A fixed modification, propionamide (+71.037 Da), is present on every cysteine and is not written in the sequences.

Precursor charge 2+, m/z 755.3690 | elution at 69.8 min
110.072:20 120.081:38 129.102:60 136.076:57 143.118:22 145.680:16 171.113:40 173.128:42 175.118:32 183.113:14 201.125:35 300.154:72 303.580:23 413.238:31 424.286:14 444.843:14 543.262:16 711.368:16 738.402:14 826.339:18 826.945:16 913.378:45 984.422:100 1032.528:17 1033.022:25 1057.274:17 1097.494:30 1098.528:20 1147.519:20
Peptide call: GLELIASENFCSR, near certain
Mods: only the fixed ones
Molecular formula: C64H104N18O22S
Calculated monoisotopic mass: 1508.7293 Da
Precursor mass error: -3.9 ppm
Bond coverage: 7 of 12
Protein's organism: Bos taurus
Precursor neutral mass: 1508.723 Da
Fragment assignments:
ion	m/z
imm. F	120.081
a2	143.118
b2	171.113
y1	175.118
b3	300.154
b4	413.238
y6	826.339
y7	913.378
y8	984.422
y9	1097.494

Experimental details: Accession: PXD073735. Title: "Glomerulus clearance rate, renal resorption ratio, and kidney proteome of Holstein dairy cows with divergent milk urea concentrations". This sample is of Bos taurus origin. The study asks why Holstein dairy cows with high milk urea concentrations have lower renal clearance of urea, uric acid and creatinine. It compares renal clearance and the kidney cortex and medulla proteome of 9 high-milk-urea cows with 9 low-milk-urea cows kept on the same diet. The protease here was trypsin. Spectra from Q Exactive HF.